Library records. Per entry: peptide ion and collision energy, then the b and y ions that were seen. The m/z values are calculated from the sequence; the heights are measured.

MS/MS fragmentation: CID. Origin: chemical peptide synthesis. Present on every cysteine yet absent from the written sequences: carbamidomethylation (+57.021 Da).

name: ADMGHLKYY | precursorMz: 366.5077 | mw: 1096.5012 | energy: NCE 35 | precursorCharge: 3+
# m/z,Int. %,assignment
182.081,2,y1
187.071,11,b2
256.600,1,b5++
293.665,1,y4++
313.142,1,b6++
318.112,1,b3
345.145,3,y2
362.195,1,y5++
377.189,1,b7++
390.706,10,y6++
456.226,100,y7++
458.721,1,b8++
473.239,1,y3
513.739,40,y8++
586.324,2,y4
625.276,1,b6
723.382,1,y5
753.371,1,b7
780.404,1,y6
$$$$

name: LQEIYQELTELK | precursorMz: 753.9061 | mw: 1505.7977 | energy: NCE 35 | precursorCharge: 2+
# m/z,Int. %,assignment
242.150,21,b2
260.197,7,y2
371.193,37,b3
389.239,8,y3
484.277,19,b4
490.287,30,y4
512.271,1,y8++
603.371,13,y5
647.340,10,b5
697.364,11,y11++
732.414,23,y6
775.398,6,b6
860.472,36,y7
904.441,7,b7
1017.525,17,b8
1023.536,100,y8
1118.573,8,b9
1136.620,42,y9
1247.615,13,b10
1265.662,95,y10
1360.699,11,b11
1393.721,1,y11
$$$$

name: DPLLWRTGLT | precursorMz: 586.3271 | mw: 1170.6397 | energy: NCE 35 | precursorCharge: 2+
# m/z,Int. %,assignment
213.087,2,b2
233.150,2,y2
274.164,1,y5++
290.171,1,y3
326.171,37,b3
367.203,1,y6++
391.219,6,y4
391.221,6,b6++
423.745,1,y7++
439.255,42,b4
441.745,1,b7++
470.256,5,b8++
480.287,5,y8++
526.798,36,b9++
528.814,8,y9++
547.320,22,y5
625.334,13,b5
733.399,100,y6
781.436,16,b6
846.483,27,y7
882.483,5,b7
939.505,8,b8
959.567,4,y8
1052.589,10,b9
$$$$